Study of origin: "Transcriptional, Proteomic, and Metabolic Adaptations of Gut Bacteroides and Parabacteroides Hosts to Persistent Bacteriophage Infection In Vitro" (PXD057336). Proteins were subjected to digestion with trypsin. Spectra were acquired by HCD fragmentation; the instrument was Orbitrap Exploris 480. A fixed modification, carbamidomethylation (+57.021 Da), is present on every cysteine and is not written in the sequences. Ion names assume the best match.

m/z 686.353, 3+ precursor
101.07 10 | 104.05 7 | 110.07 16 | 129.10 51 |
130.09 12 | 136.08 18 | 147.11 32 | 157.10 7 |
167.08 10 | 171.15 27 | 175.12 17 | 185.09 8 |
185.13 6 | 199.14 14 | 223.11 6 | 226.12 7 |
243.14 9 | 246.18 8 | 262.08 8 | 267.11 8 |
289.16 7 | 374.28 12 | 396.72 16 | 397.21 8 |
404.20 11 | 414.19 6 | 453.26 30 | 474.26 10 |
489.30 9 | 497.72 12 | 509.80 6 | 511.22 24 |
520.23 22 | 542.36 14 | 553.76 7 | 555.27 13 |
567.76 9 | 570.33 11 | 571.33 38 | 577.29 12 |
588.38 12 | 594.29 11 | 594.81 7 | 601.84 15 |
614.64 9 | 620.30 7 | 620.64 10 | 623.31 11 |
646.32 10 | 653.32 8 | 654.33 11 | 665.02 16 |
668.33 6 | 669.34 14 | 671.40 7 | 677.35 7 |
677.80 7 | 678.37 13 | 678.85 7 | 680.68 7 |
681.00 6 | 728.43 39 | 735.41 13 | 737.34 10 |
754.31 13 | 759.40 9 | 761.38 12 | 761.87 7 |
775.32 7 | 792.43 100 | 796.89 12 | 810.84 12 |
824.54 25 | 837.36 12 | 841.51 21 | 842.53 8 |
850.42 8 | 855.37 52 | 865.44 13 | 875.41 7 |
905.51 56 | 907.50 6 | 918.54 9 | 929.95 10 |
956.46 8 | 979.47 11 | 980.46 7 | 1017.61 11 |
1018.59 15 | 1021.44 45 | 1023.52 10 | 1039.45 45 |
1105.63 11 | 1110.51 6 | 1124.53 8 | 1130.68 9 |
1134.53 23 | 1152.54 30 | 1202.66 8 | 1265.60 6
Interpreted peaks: 104.05 (M immonium); 110.07 (H immonium); 129.10 (y(1)-H2O); 130.09 (y(1)-NH3); 147.11 (y(1)); 157.10 (internal-PS-CO); 167.08 (internal-PS-H2O); 171.15 (a(2)); 185.09 (internal-PS); 199.14 (b(2)); 246.18 (y(2)); 262.08 (internal-CT); 267.11 (internal-EH); 374.28 (y(3)); 396.72 (y(7)²⁺); 453.26 (y(8)²⁺); 489.30 (y(4)); 509.80 (y(9)²⁺); 511.22 (b(9)-H2O²⁺); 520.23 (b(9)²⁺); 567.76 (b(10)-H2O²⁺); 588.38 (y(5)); 594.29 (b(5)); 601.84 (y(11)²⁺); 620.30 (y(16)³⁺); 620.64 (y(16)³⁺ isotope); 665.02 (precursor-CH4SO³⁺); 680.68 (precursor-NH3³⁺); 728.43 (y(7)-CH4SO); 735.41 (y(6)); 754.31 (b(6)); 792.43 (y(7)); 796.89 (y(14)²⁺); 837.36 (b(7)-H2O); 841.51 (y(8)-CH4SO); 855.37 (b(7)); 865.44 (y(15)²⁺); 905.51 (y(8)); 929.95 (y(16)²⁺); 979.47 (y(17)²⁺); 1018.59 (y(9)); 1021.44 (b(9)-H2O); 1039.45 (b(9)); 1105.63 (y(10)); 1134.53 (b(10)-H2O); 1152.54 (b(10)); 1202.66 (y(11)); 1265.60 (b(11))
Match: VVEHECTPSILGM[Oxidation]VDKVK (prob. 0.99)
Modifications: oxidation on M13
Elemental formula: C88H149N23O29S2
Calculated monoisotopic mass: 2056.0333 Da
Intensity explained: 64%
Backbone bonds with an ion: 17 of 17
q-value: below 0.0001
From protein: Large ribosomal subunit protein uL30 (rpmD, A0A139L2S0)
Neutral mass: 2056.037 Da
Order taken from the database: none